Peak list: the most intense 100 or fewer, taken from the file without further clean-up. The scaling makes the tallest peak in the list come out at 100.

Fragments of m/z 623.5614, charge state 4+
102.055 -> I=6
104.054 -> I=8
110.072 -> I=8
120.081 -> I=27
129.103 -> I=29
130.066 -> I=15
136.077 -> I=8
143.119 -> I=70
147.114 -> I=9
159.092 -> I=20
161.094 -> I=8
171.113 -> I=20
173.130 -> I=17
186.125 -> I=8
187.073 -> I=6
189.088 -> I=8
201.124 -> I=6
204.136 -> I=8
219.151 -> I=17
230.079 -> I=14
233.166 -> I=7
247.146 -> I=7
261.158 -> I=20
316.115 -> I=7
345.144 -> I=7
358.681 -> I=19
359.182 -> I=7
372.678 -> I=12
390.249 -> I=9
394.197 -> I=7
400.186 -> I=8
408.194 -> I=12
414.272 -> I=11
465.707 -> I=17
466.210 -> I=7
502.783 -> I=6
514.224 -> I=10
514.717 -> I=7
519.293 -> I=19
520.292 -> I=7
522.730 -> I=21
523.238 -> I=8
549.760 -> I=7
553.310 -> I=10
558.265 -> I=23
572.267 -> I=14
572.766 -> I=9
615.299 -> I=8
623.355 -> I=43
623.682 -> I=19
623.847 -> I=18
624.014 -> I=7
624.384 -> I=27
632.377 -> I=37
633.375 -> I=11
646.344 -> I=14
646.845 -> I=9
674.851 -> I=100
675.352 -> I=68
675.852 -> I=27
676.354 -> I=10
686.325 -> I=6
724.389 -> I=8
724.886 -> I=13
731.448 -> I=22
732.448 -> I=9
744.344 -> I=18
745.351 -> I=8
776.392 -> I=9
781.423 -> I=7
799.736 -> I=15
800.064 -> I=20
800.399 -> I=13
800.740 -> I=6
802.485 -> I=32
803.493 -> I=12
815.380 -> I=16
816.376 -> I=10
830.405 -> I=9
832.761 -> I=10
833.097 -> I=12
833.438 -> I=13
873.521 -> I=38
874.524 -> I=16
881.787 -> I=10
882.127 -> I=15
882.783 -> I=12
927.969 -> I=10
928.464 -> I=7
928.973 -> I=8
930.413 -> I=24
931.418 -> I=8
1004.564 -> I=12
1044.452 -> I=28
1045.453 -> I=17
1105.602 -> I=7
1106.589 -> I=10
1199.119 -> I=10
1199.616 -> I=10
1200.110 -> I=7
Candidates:
  TGRNEWAN(deam)NVGGETMAAVIESRK [98%]
Mass error: +9.8 ppm; Explained intensity: 63%; Bond coverage: 16 of 22; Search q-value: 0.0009; Order not shown by the fragments: T1-E5, G12-E13, S21-R22
Peak assignments: 102.055: E immonium | 104.054: M immonium | 129.103: y1-H2O | 143.119: AV-CO internal | 147.114: y1 | 159.092: W immonium | 171.113: AV internal | 187.073: AN(deam) internal | 230.079: N(deam)N internal | 345.144: GGET internal | 372.678: b6^2 | 390.249: y3 | 400.186: AN(deam)NV internal | 408.194: b7^2 | 465.707: b8^2 | 466.210: b8^2 13C | 502.783: y9^2 | 514.224: b9-NH3^2 | 519.293: y4 | 520.292: y4 13C | 522.730: b9^2 | 553.310: y10^2 | 558.265: b5 | 572.267: b10^2 | 572.766: b10^2 13C | 632.377: y5 | 633.375: y5 13C | 646.344: y12^2 | 646.845: y12^2 13C | 674.851: y13^2 | 675.352: y13^2 13C | 675.852: y13^2 13C2 | 676.354: y13^2 13C3 | 724.389: y14^2 | 724.886: y14^2 13C | 731.448: y6 | 732.448: y6 13C | 744.344: b6 | 745.351: b6 13C | 781.423: y15^2 | 802.485: y7 | 803.493: y7 13C | 815.380: b7 | 816.376: b7 13C | 830.405: y16-NH3^2 | 873.521: y8 | 874.524: y8 13C | 930.413: b8 | 931.418: b8 13C | 1004.564: y9 | 1044.452: b9 | 1045.453: b9 13C | 1105.602: y10

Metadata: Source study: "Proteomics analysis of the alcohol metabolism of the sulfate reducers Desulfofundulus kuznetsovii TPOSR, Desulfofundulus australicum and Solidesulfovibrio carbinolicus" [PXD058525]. Conditions of this sample: material: cells; genotype: wild type; treatment: electron donor: methanol; dose: 20 mM; medium: sulfate basal medium with cobalt and vitamin B12; time: mid-exponential phase. The digesting enzyme was trypsin. Instrument = Orbitrap Exploris 480; fragmentation = HCD.